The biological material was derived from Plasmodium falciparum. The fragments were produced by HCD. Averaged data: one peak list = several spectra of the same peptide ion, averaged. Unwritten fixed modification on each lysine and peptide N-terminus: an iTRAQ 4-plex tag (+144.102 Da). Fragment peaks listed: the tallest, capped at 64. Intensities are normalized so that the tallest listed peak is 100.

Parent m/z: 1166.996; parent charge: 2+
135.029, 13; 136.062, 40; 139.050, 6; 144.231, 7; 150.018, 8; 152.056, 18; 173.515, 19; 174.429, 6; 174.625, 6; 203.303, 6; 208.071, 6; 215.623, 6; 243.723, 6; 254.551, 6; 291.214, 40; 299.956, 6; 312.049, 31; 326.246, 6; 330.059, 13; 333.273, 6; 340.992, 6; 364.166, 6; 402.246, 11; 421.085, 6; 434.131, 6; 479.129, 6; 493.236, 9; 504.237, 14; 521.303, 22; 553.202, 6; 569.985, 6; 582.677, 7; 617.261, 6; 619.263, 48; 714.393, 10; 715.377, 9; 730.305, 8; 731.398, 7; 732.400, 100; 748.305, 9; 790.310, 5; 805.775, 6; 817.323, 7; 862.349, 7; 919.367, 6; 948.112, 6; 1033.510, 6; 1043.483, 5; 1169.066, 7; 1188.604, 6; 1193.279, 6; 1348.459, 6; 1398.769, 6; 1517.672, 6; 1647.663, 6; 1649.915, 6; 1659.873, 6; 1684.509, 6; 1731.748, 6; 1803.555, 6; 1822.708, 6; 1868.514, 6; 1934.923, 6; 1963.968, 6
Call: NMNDENGS(ph)TIEGDPNTEK
Confidence in the match: 0.70
Could also be: NMNDENGST(ph)IEGDPNTEK (confidence 0.30)
The fragments leave the site open.
Peak annotations for the first candidate: y1 291.21 | y3 521.30 | y5 732.40 | b3 504.24 | b4 619.26 | b5 748.31 | b6 862.35 | b7 919.37 | y2-H2O 402.25 | y5-H2O 714.39 | y5-NH3 715.38